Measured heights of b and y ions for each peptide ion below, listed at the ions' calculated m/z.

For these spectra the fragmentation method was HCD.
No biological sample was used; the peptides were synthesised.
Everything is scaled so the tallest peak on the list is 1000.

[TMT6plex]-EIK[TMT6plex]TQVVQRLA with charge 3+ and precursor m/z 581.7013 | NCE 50
(203.139 50) <y2>
(359.213 660) <b1>
(415.281 260) <b3 2+>
(465.805 340) <b4 2+>
(472.297 290) <b2>
(487.299 190) <y4>
(529.834 1000) <b5 2+>
(579.368 330) <b6 2+>
(586.367 140) <y5>
(628.903 80) <b7 2+>
(685.436 90) <y6>
(813.494 70) <y7>
(914.542 120) <y8>

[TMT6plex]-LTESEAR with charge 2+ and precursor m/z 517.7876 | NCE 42
(175.119 730) <y1>
(246.156 1000) <y2>
(343.254 230) <b1>
(375.199 40) <y3>
(444.302 120) <b2>
(462.231 190) <y4>
(573.345 270) <b3>
(591.273 50) <y5>
(660.377 290) <b4>
(692.321 180) <y6>
(789.419 390) <b5>

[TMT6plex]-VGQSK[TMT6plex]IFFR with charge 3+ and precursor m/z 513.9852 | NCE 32
(175.119 20) <y1>
(479.808 30) <b5 2+>
(514.319 1000) <b3>
(536.350 30) <b6 2+>
(606.359 30) <y8 2+>
(609.884 40) <b7 2+>
(683.418 30) <b8 2+>

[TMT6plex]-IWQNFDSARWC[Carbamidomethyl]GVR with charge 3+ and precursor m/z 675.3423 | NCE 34
(175.119 300) <y1>
(274.187 10) <y2>
(331.209 50) <y3>
(343.254 260) <b1>
(417.214 10) <y6 2+>
(452.732 20) <y7 2+>
(491.239 40) <y4>
(496.248 1000) <y8 2+>
(529.334 100) <b2>
(553.762 20) <y9 2+>
(627.296 20) <y10 2+>
(657.392 100) <b3>
(674.354 50) <b9 2+>
(677.319 80) <y5>
(684.317 20) <y11 2+>
(748.347 30) <y12 2+>
(771.435 80) <b4>
(841.386 140) <y13 2+>
(847.409 20) <b11 2+>
(875.920 60) <b12 2+>
(918.503 20) <b5>
(925.454 70) <b13 2+>
(991.489 10) <y8>
(1033.530 130) <b6>

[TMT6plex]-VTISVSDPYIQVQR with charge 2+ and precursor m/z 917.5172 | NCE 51
(175.119 540) <y1>
(303.178 110) <y2>
(329.239 1000) <b1>
(402.246 60) <y3>
(430.286 680) <b2>
(452.256 20) <y7 2+>
(530.305 40) <y4>
(543.370 280) <b3>
(630.402 380) <b4>
(643.389 20) <y5>
(729.471 50) <b5>
(806.452 20) <y6>
(816.503 40) <b6>
(903.505 170) <y7>
(931.530 170) <b7>

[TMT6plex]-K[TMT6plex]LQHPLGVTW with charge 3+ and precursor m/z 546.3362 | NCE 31
(205.097 230) <y1>
(306.145 290) <y2>
(414.789 120) <b3 2+>
(483.318 1000) <b4 2+>
(531.845 100) <b5 2+>
(587.428 20) <b1>
(588.387 240) <b6 2+>
(616.898 830) <b7 2+>
(666.432 550) <b8 2+>
(672.372 30) <y6>
(700.512 20) <b2>
(716.956 90) <b9 2+>
(828.571 90) <b3>
(965.630 140) <b4>

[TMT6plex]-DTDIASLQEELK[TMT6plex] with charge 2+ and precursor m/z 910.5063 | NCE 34
(345.197 290) <b1>
(376.276 480) <y1>
(446.245 100) <b2>
(489.360 320) <y2>
(561.272 1000) <b3>
(618.402 200) <y3>
(674.356 310) <b4>
(745.393 300) <b5>
(747.445 160) <y4>
(832.425 230) <b6>
(875.504 190) <y5>
(945.509 120) <b7>
(988.588 100) <y6>
(1073.568 110) <b8>
(1075.620 200) <y7>
(1146.657 170) <y8>
(1202.610 80) <b9>
(1259.741 170) <y9>
(1331.653 110) <b10>
(1374.768 30) <y10>
(1444.737 60) <b11>
(1475.815 50) <y11>

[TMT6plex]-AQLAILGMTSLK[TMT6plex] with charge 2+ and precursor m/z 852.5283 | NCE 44
(301.207 570) <b1>
(376.276 400) <y1>
(429.266 980) <b2>
(489.360 140) <y2>
(542.350 690) <b3>
(576.392 160) <y3>
(613.387 1000) <b4>
(677.440 130) <y4>
(726.471 370) <b5>
(808.480 50) <y5>
(839.555 120) <b6>
(865.501 180) <y6>
(896.577 130) <b7>
(978.586 130) <y7>
(1027.617 30) <b8>
(1091.670 50) <y8>
(1128.665 20) <b9>
(1162.707 40) <y9>
(1275.791 20) <y10>

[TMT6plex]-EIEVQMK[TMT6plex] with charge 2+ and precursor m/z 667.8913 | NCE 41
(359.213 1000) <b1>
(376.276 430) <y1>
(472.297 330) <b2>
(507.316 310) <y2>
(601.339 920) <b3>
(635.375 200) <y3>
(700.408 290) <b4>
(734.443 190) <y4>
(828.466 250) <b5>
(863.486 110) <y5>
(959.507 40) <b6>
(976.570 50) <y6>

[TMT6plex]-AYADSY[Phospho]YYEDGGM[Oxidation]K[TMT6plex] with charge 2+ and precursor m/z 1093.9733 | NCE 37
(301.207 700) <b1>
(376.276 380) <y1>
(464.271 550) <b2>
(523.311 20) <y2>
(535.308 290) <b3>
(580.333 20) <y3>
(637.354 210) <y4>
(650.335 1000) <b4>
(737.367 220) <b5>
(752.381 40) <y5>
(881.424 40) <y6>
(1044.487 40) <y7>
(1306.523 80) <b8>
(1435.566 60) <b9>
(1537.612 20) <y10>
(1550.593 150) <b10>

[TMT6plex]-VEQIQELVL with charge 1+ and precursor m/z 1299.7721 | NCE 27
(329.239 70) <b1>
(458.281 110) <b2>
(586.340 190) <b3>
(699.424 350) <b4>
(827.482 270) <b5>
(956.525 500) <b6>
(1069.609 760) <b7>
(1168.677 1000) <b8>

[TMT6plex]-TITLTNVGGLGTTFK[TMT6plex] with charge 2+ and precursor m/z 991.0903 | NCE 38
(331.218 930) <b1>
(376.276 770) <y1>
(444.302 710) <b2>
(523.344 410) <y2>
(545.350 1000) <b3>
(624.392 340) <y3>
(658.434 500) <b4>
(725.440 160) <y4>
(759.481 410) <b5>
(782.461 500) <y5>
(873.524 530) <b6>
(895.545 130) <y6>
(952.567 210) <y7>
(972.593 280) <b7>
(1009.588 620) <y8>
(1029.614 100) <b8>
(1086.636 140) <b9>
(1108.656 180) <y9>
(1199.720 80) <b10>
(1222.699 170) <y10>
(1256.741 30) <b11>
(1323.747 150) <y11>
(1357.789 20) <b12>
(1436.831 70) <y12>
(1458.837 20) <b13>
(1537.879 70) <y13>
(1650.963 30) <y14>